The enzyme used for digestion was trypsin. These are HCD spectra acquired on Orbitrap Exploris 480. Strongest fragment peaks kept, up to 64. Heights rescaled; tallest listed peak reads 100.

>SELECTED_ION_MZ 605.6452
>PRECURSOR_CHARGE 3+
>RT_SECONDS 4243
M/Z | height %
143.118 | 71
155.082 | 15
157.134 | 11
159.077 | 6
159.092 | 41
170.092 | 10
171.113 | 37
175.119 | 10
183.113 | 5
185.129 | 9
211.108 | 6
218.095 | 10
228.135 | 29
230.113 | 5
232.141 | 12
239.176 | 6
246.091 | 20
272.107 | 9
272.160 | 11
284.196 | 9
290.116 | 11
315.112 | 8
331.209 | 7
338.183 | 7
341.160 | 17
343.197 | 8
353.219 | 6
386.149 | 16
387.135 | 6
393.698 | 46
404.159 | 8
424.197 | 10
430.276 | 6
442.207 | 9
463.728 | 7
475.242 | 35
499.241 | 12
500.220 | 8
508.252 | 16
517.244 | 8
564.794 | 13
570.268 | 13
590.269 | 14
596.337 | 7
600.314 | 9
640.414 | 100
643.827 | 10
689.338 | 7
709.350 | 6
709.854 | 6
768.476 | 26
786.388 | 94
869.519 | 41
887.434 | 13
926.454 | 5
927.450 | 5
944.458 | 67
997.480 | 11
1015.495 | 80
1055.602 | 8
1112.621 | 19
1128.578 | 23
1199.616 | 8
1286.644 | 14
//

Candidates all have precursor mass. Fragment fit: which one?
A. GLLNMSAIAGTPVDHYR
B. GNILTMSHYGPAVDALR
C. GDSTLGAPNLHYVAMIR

GLLNMSAIAGTPVDHYR (A).

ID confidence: 99%
Explained peaks: a2 (143.118), internal AI-CO (157.134), internal SA (159.077), b2 (171.113), y1 (175.119), internal AI (185.129), internal NM-CO (218.095), internal LN (228.135), internal AGT (230.113), internal NM (246.091), internal MSA-H2O (272.107), internal SAI (272.160), b3 (284.196), internal MSA (290.116), y2 (338.183), internal SAIA (343.197), y6++ (393.698), internal NMSA (404.159), y8-H2O++ (463.728), y3 (475.242), y9-H2O++ (499.241), y9++ (508.252), y10++ (564.794), y4 (590.269), y11++ (600.314), y12++ (643.827), y5 (689.338), y13++ (709.350), y13++ 13C (709.854), y6 (786.388), y7 (887.434), y8-H2O (926.454), y8-H2O 13C (927.450), y8 (944.458), y9-H2O (997.480), y9 (1015.495), y10 (1128.578), y11 (1199.616), y12 (1286.644)